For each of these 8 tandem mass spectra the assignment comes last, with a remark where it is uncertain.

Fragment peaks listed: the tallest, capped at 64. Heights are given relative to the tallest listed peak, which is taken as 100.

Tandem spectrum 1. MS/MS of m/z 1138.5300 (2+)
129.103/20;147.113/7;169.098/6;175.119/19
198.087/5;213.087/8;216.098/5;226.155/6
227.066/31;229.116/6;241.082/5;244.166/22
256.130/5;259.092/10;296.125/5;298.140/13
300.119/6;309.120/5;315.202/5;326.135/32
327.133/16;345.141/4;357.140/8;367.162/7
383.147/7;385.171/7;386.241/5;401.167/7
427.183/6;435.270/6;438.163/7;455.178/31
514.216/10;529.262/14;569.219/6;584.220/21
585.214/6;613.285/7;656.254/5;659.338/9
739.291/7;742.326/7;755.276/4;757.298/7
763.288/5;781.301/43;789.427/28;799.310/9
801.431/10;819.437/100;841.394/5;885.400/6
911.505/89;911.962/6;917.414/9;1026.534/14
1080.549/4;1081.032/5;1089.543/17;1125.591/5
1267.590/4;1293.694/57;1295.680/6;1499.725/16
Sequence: DSAT[+79.9663]PDSTKPAVDPAAAAAAAAAR (confidence 45%); DSATPDS[+79.9663]TKPAVDPAAAAAAAAAR (confidence 20%); DS[+79.9663]ATPDSTKPAVDPAAAAAAAAAR (confidence 20%); DSATPDST[+79.9663]KPAVDPAAAAAAAAAR (confidence 5%)
Positional isomers that this scan does not fully resolve.
Fragment annotation for the leading candidate: y11+ (911.51), y15+ (1293.69), y1+ (175.12), precursor-H3PO4++ (1089.54), int. PDSTK (529.26), y12+ (1026.53), b4-H3PO4+ (357.14), b8-H3PO4+ (757.30), int. PDST (401.17), int. PDS (300.12), b9-H3PO4+ (885.40), b6-H3PO4+ (569.22), b7-H3PO4+ (656.25), y13+ (1125.59), b13-H3PO4+ (1267.59)

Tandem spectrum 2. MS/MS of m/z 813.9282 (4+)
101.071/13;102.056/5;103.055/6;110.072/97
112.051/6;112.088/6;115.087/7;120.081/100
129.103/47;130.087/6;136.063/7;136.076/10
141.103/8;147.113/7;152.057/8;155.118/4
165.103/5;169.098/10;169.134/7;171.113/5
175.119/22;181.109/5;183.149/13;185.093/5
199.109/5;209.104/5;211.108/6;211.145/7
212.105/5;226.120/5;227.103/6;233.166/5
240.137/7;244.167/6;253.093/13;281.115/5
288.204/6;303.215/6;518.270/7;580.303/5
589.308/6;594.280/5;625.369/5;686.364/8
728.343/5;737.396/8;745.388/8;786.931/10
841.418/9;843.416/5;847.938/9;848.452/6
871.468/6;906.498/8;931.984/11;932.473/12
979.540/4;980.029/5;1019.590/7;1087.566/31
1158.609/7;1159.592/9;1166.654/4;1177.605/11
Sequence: HDNGAVVPLRVDTVVVSAQHAPEITTEELR (confidence 90%)
Precursor mass error: -1.9 ppm
Fragment annotation: Imm-H (110.07), y9+ (1087.57), y1+ (175.12), b2+ (253.09), Imm-Q (101.07), b15++ (786.93), b14++ (737.40), b18-H2O++ (906.50), y10+ (1158.61), b17-NH3++ (871.47), y2+ (288.20), Imm-R-NH3 (112.09), Imm-E (102.06), b19++ (979.54)

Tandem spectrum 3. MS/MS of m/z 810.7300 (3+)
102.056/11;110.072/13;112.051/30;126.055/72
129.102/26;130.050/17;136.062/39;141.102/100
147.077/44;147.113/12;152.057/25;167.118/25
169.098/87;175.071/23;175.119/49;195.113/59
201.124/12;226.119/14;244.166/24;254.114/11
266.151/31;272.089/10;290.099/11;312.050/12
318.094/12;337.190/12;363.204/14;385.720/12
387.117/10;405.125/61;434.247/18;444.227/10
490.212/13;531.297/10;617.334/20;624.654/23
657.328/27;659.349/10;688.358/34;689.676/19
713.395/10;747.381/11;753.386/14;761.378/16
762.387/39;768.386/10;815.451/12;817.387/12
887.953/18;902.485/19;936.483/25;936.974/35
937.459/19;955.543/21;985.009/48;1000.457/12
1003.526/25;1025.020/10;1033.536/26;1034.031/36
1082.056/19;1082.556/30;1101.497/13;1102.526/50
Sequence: APPPPPPAAPPRT[+79.9663]PTTDTFHQR at M+1 (confidence 90%)
Fragment annotation: a2+ (141.10), b2+ (169.10), y9+ (1102.53), y1+ (175.12), y18-H3PO4++ (985.01), y19-H3PO4++ isotope (1034.03), y5+ (688.36), b3+ (266.15), y20-H3PO4++ isotope (1082.56), y19-H3PO4++ (1033.54), y17-H3PO4++ (936.48), y20-H3PO4++ (1082.06), y16-H3PO4++ (887.95), b4+ (363.20), Imm-H (110.07), int. PPAA (337.19), y13++ (817.39), y13-H3PO4++ (768.39), int. PPPPAA (531.30)

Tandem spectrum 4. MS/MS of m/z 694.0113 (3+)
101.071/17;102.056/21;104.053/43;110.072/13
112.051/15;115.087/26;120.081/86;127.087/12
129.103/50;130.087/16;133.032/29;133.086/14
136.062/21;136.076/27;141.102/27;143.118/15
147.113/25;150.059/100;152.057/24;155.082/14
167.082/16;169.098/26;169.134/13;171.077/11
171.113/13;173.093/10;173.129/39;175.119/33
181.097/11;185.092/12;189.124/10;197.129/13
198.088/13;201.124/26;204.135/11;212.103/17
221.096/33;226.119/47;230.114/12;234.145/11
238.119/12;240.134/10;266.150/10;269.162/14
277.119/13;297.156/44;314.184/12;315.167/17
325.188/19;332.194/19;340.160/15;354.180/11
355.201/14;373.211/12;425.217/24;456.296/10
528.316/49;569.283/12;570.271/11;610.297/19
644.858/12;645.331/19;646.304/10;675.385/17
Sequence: APAGGGGGAAAAAAAAPSSSPAAGASR (confidence 60%)
Fragment annotation: b4+ (297.16), y1+ (175.12), a2+ (141.10), b2+ (169.10), y7++ (315.17), a4+ (269.16), b5+ (354.18), b3+ (240.13)

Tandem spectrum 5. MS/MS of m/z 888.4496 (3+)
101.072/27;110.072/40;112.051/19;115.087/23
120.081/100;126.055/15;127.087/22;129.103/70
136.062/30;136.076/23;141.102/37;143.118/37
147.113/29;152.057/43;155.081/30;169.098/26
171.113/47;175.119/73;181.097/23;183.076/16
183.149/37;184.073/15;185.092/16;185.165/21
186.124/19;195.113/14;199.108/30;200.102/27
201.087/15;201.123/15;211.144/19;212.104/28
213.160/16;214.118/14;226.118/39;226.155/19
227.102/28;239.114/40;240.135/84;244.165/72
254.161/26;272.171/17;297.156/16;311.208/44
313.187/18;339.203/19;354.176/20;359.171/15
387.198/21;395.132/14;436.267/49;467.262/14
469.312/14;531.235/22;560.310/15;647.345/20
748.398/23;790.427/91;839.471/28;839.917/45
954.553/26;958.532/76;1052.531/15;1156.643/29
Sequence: NVT[+79.9663]PSKPASGFLGGNPTPLTSGSAGLR (confidence 85%)
Precursor mass error: +5.8 ppm
Fragment annotation: Imm-F (120.08), y10+ (958.53), y1+ (175.12), y12+ (1156.64), y8+ (748.40), y7+ (647.35), a2+ (186.12), int. PSK (313.19), b3-H3PO4+ (297.16), y6+ (560.31), b2+ (214.12), b3+ (395.13)

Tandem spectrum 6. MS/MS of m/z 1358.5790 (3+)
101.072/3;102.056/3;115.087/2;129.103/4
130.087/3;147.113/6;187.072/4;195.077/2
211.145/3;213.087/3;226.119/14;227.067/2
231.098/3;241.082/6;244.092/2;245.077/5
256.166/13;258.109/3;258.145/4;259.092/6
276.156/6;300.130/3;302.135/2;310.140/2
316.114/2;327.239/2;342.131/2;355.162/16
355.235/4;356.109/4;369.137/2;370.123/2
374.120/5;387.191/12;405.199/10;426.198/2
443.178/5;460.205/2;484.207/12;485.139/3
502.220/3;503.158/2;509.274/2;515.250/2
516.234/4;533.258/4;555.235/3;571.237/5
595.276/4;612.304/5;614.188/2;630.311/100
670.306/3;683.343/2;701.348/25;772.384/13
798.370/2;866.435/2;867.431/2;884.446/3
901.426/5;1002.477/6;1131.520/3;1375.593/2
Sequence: AAIVNGQTEPTEDQVQAGEEDEEEEDEETEAAPQEEK (confidence 90%)
Precursor mass error: -0.0 ppm
Fragment annotation: y5+ (630.31), y6+ (701.35), int. PQE (355.16), int. PQ (226.12), b3+ (256.17), y7+ (772.38), y3-H2O+ (387.19), int. PQEE (484.21), y3+ (405.20), int. EE-H2O (241.08), y2+ (276.16), y1+ (147.11), int. EE (259.09), y9+ (1002.48), y8+ (901.43), y5-H2O+ (612.30), int. PTED (443.18), int. PTEDQ (571.24), int. ED (245.08), int. EED (374.12), int. EED-H2O (356.11), y2-H2O+ (258.15), y4+ (533.26), b4+ (355.24), y1-H2O+ (129.10), int. GE (187.07), y4-NH3+ (516.23), int. TE (231.10), y1-NH3+ (130.09), int. PTEDQV (670.31), Imm-Q (101.07), int. TE-H2O (213.09), b9+ (884.45), int. QE (258.11), Imm-E (102.06), y10+ (1131.52), int. NGQ (300.13), b9-NH3+ (867.43), y6-H2O+ (683.34), a4+ (327.24), int. DQ (244.09), int. ED-H2O (227.07), b9-H2O+ (866.44), y4-H2O+ (515.25), a2+ (115.09), int. GEE (316.11), int. APQE (426.20), b6-NH3+ (509.27), y12+ (1375.59), int. TEA (302.14)

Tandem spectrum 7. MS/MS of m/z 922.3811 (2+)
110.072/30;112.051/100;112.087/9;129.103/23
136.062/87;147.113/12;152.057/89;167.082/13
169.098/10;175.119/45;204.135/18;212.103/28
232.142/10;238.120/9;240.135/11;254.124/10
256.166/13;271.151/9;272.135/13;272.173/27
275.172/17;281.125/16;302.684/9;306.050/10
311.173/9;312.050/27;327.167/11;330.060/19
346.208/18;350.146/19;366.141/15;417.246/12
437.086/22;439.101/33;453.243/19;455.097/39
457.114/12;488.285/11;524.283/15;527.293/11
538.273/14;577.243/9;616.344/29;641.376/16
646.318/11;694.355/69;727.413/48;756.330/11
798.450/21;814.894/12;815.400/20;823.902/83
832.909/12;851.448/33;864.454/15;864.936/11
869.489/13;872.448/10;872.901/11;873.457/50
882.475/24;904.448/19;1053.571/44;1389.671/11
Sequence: S[+79.9663]ASSS[+79.9663]PNPSAAPAAAAAAGK (confidence 35%); SASS[+79.9663]S[+79.9663]PNPSAAPAAAAAAGK (confidence 30%); SAS[+79.9663]SS[+79.9663]PNPSAAPAAAAAAGK (confidence 10%); S[+79.9663]ASS[+79.9663]SPNPSAAPAAAAAAGK (confidence 5%)
Positional isomers that this scan does not fully resolve.
Fragment annotation for the leading candidate: y9+ (727.41), y13+ (1053.57), y1-H2O+ (129.10), y10+ (798.45), y2+ (204.14), y4+ (346.21), y3+ (275.17), y11+ (869.49), y1+ (147.11), y5+ (417.25), y6+ (488.29), y13++ (527.29)

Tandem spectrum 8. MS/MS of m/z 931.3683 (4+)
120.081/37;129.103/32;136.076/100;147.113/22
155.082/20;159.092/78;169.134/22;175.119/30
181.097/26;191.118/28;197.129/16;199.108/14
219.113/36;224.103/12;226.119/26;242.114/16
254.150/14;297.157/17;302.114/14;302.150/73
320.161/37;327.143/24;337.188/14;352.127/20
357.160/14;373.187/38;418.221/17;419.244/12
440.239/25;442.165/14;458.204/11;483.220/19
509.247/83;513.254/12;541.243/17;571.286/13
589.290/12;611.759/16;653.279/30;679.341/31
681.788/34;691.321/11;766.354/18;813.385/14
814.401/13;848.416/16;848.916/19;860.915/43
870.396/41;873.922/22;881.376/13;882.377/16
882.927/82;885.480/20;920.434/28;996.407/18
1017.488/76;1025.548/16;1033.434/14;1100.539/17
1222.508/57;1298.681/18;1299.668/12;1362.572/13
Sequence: RGEYGQGS[+79.9663]SNYGSEDRDNEYGSSNYGSSNQSYK (confidence 25%); RGEYGQGSS[+79.9663]NYGSEDRDNEYGSSNYGSSNQSYK (confidence 20%); RGEYGQGSSNY[+79.9663]GSEDRDNEYGSSNYGSSNQSYK (confidence 10%)
Positional isomers that this scan does not fully resolve.
Fragment annotation for the leading candidate: Imm-Y (136.08), y22++ (1222.51), y8+ (870.40), y5++ (320.16), y1-H2O+ (129.10), y1+ (147.11), y7+ (813.39), y3++ (199.11), b6+ (691.32)

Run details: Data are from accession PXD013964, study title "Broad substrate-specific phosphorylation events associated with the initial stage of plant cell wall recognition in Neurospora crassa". The sample was taken from Neurospora crassa. Protease used: trypsin. Acquisition instrument: Q Exactive.